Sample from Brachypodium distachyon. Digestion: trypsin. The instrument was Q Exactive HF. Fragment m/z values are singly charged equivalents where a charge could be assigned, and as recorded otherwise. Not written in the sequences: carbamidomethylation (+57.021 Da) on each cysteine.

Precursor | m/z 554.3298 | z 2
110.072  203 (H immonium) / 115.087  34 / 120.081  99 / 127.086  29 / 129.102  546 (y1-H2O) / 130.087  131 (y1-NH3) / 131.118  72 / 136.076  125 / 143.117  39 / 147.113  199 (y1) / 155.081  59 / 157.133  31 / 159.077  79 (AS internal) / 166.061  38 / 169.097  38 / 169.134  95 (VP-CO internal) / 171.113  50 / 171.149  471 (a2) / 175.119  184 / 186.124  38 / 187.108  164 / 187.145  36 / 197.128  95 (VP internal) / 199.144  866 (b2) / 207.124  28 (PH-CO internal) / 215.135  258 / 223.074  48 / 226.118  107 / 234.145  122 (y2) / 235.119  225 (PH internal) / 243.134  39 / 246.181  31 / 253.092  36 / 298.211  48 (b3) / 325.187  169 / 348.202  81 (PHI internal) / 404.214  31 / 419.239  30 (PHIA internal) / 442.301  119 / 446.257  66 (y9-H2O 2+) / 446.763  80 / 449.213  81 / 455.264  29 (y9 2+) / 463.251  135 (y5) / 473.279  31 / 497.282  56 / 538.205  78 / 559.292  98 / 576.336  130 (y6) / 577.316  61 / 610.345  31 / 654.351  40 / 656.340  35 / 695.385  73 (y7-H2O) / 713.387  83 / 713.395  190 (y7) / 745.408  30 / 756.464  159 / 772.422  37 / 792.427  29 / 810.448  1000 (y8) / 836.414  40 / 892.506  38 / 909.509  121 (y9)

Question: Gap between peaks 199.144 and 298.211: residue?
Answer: Gap 99.067: valine (V), residue mass 99.068.

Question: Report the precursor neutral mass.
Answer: 1106.645 Da, where the mass equals 2 times (m/z − 1.00728).

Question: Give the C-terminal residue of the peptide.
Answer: The residue is lysine (K).

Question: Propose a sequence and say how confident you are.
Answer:
- VVVPHIASASK	very strong, 99%

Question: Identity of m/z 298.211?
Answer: The peak at m/z 298.211 is b3: the first 3 residues (VVV), charge 1+.